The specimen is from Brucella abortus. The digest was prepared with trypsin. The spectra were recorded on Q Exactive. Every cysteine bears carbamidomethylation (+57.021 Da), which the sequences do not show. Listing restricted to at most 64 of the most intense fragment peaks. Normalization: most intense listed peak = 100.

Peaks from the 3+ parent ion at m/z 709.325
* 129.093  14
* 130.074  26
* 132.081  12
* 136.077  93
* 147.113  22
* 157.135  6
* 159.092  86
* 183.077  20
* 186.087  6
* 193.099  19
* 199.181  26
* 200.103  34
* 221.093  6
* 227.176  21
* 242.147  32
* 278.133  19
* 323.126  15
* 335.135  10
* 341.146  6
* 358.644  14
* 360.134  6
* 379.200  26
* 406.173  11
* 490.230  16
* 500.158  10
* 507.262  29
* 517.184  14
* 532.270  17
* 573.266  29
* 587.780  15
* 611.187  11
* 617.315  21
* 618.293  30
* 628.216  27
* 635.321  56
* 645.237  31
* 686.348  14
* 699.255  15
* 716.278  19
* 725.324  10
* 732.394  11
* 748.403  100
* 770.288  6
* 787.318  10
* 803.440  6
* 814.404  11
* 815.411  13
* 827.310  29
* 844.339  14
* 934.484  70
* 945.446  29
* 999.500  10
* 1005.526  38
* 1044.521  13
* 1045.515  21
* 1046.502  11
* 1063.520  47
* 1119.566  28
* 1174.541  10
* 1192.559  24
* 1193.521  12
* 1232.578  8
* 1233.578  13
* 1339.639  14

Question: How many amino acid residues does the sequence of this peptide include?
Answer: Its length is 19 residues.

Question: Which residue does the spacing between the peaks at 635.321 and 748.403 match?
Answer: The gap is 113.082, which matches leucine or isoleucine (L/I), residue mass 113.084.

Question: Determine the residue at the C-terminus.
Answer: It is lysine (K).

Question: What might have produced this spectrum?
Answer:
1. AQCGNNAAGYNAWLQQTMK: 99%

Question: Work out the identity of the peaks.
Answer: [(748.403, "y6"), (136.077, "immonium Y"), (159.092, "immonium W"), (934.484, "y7"), (635.321, "y5"), (1005.526, "y8"), (200.103, "b2"), (645.237, "b6"), (618.293, "y5-NH3"), (507.262, "y4"), (827.310, "b9-NH3"), (1119.566, "y9"), (628.216, "b6-NH3"), (379.200, "y3"), (147.113, "y1"), (617.315, "y5-H2O"), (183.077, "b2-NH3"), (716.278, "b7"), (193.099, "internal GY-CO"), (490.230, "y4-NH3"), (699.255, "b7-NH3"), (1339.639, "y11"), (844.339, "b9"), (406.173, "internal AGYN"), (787.318, "b8"), (335.135, "internal GYN"), (770.288, "b8-NH3"), (186.087, "internal NA"), (360.134, "b3"), (221.093, "internal GY")]

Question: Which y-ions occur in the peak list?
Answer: y1, y3, y4, y5, y6, y7, y8, y9 and y11.

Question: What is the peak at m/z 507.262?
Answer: m/z 507.262 represents y4, namely the last 4 residues (QTMK), charge 1+.

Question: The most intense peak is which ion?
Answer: m/z: 748.403 | Ion: y6 | Description: the last 6 residues (LQQTMK), charge 1+

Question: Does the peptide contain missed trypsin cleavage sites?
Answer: Missed cleavages: none.